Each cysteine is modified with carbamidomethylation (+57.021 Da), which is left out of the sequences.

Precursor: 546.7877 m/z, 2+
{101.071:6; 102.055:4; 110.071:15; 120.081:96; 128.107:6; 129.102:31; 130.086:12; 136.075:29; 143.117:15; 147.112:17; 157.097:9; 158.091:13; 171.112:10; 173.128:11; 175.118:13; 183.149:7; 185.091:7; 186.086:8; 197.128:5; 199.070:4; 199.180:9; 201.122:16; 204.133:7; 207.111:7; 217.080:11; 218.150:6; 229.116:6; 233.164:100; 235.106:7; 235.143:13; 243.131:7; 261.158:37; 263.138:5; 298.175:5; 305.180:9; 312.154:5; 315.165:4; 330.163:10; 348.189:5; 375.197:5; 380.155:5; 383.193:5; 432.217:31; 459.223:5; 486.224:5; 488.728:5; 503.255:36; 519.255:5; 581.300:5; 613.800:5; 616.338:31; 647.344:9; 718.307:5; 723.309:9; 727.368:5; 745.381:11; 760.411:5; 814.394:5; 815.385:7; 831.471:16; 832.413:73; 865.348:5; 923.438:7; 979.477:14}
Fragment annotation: 102.055 imm. E; 120.081 imm. F; 129.102 y1-18; 130.086 y1-17; 147.112 y1; 199.070 int SE-18; 207.111 int FS-28; 217.080 int SE; 233.164 a2; 235.106 int FS; 243.131 int EL; 261.158 b2; 312.154 int SEL-18; 330.163 int SEL; 348.189 b3; 375.197 y3; 432.217 y4; 459.223 b4-18; 486.224 y5-17; 503.255 y5; 616.338 y6; 727.368 y7-18; 745.381 y7; 815.385 b8-17; 832.413 b8; 979.477 y9
Top candidate: LFSELAGNNK
Confidence in the match: 99%
Molecular formula: C48H77N13O16
Calculated mass: 1091.5611 Da
Cleavages seen: 9 of 9
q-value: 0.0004
Source protein: Protein disulfide-isomerase 2 (pdi2, Q54EN4)
Location: 184-193
Organism: Dictyostelium discoideum

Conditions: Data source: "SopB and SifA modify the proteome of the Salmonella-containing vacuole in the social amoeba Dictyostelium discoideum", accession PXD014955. Organisms in this study: Dictyostelium discoideum and Salmonella enterica subsp. enterica serovar Typhimurium str. 14028S. Experimental condition: fraction: gel slice 3. Digestion was done with trypsin. The fragmentation method was HCD, and the measurements were made on Q Exactive.